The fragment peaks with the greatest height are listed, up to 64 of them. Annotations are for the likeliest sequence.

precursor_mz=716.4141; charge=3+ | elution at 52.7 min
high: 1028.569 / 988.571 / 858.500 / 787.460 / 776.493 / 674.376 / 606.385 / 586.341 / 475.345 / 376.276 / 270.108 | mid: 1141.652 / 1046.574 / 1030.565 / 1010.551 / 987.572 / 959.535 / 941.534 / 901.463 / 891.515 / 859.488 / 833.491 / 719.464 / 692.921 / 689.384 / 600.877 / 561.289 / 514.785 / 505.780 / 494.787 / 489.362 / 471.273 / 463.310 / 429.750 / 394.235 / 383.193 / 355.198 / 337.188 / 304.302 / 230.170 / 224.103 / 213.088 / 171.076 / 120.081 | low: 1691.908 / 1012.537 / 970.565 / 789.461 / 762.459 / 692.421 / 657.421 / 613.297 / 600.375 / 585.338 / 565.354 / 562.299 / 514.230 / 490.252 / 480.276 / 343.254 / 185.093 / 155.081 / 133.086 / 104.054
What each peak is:
ion	m/z
immonium M	104.054
PD-CO internal	185.093
PD internal	213.088
intact tag	230.170
PDG internal	270.108
y1	376.276
LPDG internal	383.193
y2	475.345
b2	490.252
y7^2	494.787
PDGIM internal	514.230
b3	561.289
y9-NH3^2	586.341
y3	606.385
PDGIMV internal	613.297
b4	674.376
y4	719.464
y5	776.493
b5	787.460
b6	858.500
y6	891.515
b7-H2O	941.534
b7	959.535
y7-H2O	970.565
y7	988.571
b8-H2O	1028.569
b8	1046.574
b9-H2O	1141.652
Interpretation: (tmt)-EMALLATSLPDGIMVK(tmt), probability 99%
Modifications: a TMT 6/10/11-plex tag on the N-terminus and a TMT 6/10/11-plex tag on K16
Chemical formula: C90[13C]8H169N19[15N]2O27S2
Calculated mass: 2146.2147 Da
Mass error: +2.7 ppm
Share of listed intensity explained: 73%
Cleavages seen: 14 of 15
Protein match: (E3-independent) E2 ubiquitin-conjugating enzyme (Ube2o, A0A8I6A0W6)
Taxon: Rattus norvegicus

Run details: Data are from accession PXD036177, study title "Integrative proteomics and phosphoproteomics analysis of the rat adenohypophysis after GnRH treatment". The sample was obtained from Rattus norvegicus. Recorded for this sample: material: adenohypophysis; multiplexed conditions: negative control and GnRH (gonadorelin) treated. The protease used was trypsin. The peptide ions were fragmented by HCD; the mass spectrometer was Q Exactive HF.